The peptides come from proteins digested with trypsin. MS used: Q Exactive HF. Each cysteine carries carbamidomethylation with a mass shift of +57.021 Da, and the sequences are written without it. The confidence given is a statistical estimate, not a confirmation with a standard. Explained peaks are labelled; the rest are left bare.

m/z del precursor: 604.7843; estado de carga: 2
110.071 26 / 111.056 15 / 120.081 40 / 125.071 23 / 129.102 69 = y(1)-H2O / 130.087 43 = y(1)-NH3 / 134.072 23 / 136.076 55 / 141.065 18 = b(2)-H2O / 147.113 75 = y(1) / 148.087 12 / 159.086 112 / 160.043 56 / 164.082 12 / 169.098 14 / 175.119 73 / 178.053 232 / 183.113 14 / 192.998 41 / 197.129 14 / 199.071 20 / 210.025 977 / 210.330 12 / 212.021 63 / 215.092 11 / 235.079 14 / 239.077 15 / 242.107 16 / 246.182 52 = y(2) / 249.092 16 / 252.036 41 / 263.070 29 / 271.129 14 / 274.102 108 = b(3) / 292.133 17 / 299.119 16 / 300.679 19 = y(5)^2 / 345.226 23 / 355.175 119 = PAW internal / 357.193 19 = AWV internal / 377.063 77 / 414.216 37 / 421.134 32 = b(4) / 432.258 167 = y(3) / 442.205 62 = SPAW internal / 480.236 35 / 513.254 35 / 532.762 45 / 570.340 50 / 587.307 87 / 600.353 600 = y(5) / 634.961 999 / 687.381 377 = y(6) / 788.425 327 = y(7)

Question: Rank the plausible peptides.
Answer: TGDM[+15.9949]TSPAWVK (99%)